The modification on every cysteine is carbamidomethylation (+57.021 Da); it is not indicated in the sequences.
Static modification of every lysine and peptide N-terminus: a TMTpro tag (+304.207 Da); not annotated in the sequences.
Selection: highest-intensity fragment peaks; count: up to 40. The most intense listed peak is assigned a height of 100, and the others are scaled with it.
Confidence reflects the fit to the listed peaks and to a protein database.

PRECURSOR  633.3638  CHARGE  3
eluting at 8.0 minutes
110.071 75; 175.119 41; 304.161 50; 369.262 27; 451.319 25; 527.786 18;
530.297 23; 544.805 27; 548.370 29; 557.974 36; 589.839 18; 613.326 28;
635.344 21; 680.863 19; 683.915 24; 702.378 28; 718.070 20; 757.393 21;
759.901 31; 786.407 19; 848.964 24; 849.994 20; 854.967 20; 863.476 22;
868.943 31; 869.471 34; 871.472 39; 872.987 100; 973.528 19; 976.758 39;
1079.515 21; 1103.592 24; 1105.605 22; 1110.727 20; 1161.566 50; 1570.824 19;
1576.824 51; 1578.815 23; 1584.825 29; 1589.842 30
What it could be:
1. KWWSAVVEER, 0.99
Chemical formula: C76[13C]14H138N18[15N]4O22; Calculated monoisotopic mass: 1897.0707 Da; Precursor mass error: -0.6 ppm; Cleavages seen: 5 of 9; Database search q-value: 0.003; From protein: Protein 4.2 (EPB42, P16452); Residues: 88-97; Species: Homo sapiens; Neutral mass: 1897.070 Da; Order not shown by the fragments: W2-S4, A5-V6, V7-E8
Assigned peaks:
110.071 75 ?; 175.119 41 y1; 304.161 50 y2; 369.262 27 b1 2+; 451.319 25 ?; 527.786 18 ?;
530.297 23 ?; 544.805 27 ?; 548.370 29 ?; 557.974 36 ?; 589.839 18 ?; 613.326 28 y5-H2O;
635.344 21 ?; 680.863 19 ?; 683.915 24 b6 2+; 702.378 28 y6; 718.070 20 ?; 757.393 21 ?;
759.901 31 ?; 786.407 19 ?; 848.964 24 ?; 849.994 20 ?; 854.967 20 ?; 863.476 22 ?;
868.943 31 ?; 869.471 34 ?; 871.472 39 ?; 872.987 100 ?; 973.528 19 ?; 976.758 39 ?;
1079.515 21 ?; 1103.592 24 ?; 1105.605 22 ?; 1110.727 20 ?; 1161.566 50 y9; 1570.824 19 ?;
1576.824 51 ?; 1578.815 23 ?; 1584.825 29 ?; 1589.842 30 ?

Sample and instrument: The sample was taken from Homo sapiens. Sample details: run type: fraction series; material: spinal cord tissue; extract: high-pH reversed-phase peptide fraction; fraction: 24. Enzyme: trypsin. How were the spectra acquired? On Orbitrap Astral, using HCD.